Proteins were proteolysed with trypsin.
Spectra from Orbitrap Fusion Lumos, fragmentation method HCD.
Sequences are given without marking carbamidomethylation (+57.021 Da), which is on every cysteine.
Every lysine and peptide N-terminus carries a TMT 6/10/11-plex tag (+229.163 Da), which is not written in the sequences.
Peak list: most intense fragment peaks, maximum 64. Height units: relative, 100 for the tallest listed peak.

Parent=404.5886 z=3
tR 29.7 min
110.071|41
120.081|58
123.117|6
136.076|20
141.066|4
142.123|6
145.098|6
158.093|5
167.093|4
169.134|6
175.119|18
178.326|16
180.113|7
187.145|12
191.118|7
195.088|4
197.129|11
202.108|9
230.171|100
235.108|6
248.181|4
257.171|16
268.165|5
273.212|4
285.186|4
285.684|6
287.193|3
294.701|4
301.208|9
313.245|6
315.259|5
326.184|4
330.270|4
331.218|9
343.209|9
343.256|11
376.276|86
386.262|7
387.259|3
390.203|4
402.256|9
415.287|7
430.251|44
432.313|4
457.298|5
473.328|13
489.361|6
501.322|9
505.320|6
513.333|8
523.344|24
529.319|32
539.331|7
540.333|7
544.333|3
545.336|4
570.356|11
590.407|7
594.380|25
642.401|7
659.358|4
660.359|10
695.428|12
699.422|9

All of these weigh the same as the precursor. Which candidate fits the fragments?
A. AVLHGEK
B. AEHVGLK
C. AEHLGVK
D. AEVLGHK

The answer is AEVLGHK, option D. The b and y ion matches total 3 for A, 4 for B, 3 for C and 10 for D.

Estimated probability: 98%
Ions assigned: 110.071 [imm H], 230.171 [intact tag], 257.171 [y2^2], 273.212 [a1], 285.684 [y3^2], 301.208 [b1], 376.276 [y1], 402.256 [a2], 430.251 [b2], 501.322 [a3], 513.333 [y2], 529.319 [b3], 570.356 [y3], 642.401 [b4], 699.422 [b5]